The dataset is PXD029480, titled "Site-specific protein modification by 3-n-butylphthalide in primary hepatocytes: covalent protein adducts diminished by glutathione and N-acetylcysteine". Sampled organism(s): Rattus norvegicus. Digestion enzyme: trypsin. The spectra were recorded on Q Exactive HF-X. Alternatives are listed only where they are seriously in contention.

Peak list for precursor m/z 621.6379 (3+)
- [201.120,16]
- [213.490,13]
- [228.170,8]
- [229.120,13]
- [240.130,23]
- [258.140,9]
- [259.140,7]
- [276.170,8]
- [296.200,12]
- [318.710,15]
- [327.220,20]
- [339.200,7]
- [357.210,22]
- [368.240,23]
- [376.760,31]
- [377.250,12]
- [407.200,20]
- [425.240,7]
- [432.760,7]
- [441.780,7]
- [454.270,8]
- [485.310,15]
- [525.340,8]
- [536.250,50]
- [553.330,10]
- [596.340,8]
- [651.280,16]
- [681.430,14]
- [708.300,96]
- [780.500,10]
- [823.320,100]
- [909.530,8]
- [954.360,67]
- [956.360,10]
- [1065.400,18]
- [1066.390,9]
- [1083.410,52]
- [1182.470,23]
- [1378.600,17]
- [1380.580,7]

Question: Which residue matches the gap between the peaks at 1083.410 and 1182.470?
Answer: The separation is 99.060, consistent with valine (V) at residue mass 99.068.

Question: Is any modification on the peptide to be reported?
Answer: Modifications to report: none.

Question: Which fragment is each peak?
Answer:
276.170,y(2)+ +TR
407.200,y(3)+ +M
536.250,y(4)+ +E
651.280,y(5)+ +D
708.300,y(6)+ +G
823.320,y(7)+ +D
954.360,y(8)+ +M
1083.410,y(9)+ +E
1182.470,y(10)+ +V
1378.600,y(12)+ +PV
228.170,b(2)+ +KV
357.210,b(3)+ +E
485.310,b(4)+ +K
681.430,b(6)+ +PV
780.500,b(7)+ +V
909.530,b(8)+ +E
259.140,y(2)-NH3+
1065.400,y(9)-H2O+
1066.390,y(9)-NH3+
339.200,b(3)-H2O+
229.120,int VE
425.240,int PVVE
454.270,int VEKP

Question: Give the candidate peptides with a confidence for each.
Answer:
1) KVEKPVVEMDGDEMTR [0.99]

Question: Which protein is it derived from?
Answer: Isocitrate dehydrogenase [NADP], mitochondrial (Idh2, P56574), residues 45 to 60; the same sequence is also encoded elsewhere (other genes: 1).

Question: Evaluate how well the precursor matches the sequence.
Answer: Theoretical m/z 621.6377; mass error +0.3 ppm.